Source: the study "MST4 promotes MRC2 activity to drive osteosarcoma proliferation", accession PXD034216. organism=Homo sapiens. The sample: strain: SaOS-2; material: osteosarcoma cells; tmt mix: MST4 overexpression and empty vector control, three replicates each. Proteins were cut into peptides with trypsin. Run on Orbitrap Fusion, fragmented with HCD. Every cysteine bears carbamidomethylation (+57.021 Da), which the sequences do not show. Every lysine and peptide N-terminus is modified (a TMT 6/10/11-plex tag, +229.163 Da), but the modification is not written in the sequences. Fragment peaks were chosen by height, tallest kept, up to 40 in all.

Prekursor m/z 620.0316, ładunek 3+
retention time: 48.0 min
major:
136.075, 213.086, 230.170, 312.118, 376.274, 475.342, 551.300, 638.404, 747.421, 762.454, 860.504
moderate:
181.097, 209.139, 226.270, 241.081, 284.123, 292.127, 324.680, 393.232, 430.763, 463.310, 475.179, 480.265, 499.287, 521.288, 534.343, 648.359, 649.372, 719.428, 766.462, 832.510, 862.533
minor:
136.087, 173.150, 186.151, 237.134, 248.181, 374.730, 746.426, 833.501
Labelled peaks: 376.274 is y1 +K, 463.310 is y2 +S, 534.343 is y3 +A, 649.372 is y4 +D, 762.454 is y5 +L, 393.232 is b1 +Y, 480.265 is b2 +S, 551.300 is b3 +A, 648.359 is b4 +P, 747.421 is b5 +V, 860.504 is b6 +I, 499.287 is b7(2+) +H, 719.428 is a5, 832.510 is a6, 209.139 is internal-HV-CO, 237.134 is internal-HV, 136.075 is immonium Y, 230.170 is cleaved tag
Leading candidate: YSAPVIHVLDASK - 99%
Modifications: only the fixed ones
Molecular formula: C80[13C]8H142N18[15N]2O23
Monoisotopic mass: 1857.0766 Da
Mass error: -1.9 ppm
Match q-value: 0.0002
Residues the ladder does not order: none